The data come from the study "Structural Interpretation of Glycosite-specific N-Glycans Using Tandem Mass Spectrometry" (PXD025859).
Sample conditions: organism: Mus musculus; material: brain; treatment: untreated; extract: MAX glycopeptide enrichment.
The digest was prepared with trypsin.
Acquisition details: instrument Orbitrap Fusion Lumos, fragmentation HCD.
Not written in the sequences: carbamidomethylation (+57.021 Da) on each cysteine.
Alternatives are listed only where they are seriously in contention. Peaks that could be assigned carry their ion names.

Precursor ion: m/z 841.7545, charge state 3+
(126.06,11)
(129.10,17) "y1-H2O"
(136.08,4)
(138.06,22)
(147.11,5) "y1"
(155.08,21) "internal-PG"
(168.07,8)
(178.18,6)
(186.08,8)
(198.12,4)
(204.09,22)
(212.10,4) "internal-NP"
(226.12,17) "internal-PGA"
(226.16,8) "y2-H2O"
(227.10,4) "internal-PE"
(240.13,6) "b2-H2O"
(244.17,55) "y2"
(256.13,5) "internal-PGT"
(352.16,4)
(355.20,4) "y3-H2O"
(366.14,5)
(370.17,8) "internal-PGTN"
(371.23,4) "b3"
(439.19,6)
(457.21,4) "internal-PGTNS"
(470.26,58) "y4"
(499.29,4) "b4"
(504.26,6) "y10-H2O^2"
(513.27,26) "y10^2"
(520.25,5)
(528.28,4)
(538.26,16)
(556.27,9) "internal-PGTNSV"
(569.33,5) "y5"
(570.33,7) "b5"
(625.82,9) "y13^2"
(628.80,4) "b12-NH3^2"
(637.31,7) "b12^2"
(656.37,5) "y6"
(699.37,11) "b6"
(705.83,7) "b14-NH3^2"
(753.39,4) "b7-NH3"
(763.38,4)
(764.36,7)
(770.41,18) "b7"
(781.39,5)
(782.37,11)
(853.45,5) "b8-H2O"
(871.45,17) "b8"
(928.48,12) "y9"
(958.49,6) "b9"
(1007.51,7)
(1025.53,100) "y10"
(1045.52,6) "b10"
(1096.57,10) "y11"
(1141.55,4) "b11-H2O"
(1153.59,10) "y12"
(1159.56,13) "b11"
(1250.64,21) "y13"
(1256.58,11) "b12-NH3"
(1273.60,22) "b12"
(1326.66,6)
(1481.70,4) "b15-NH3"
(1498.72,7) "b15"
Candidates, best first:
#1 KELQAEATSSNNPGAPGTNSVPEPK 99%
Modified residues: none
Mass error: +6.7 ppm
Share of listed intensity explained: 78%
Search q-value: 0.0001
Taxon: Mus musculus
Observed mass: 2522.242 Da
Residues whose order the peaks leave open: K1-L3, G17-N19, P22-E23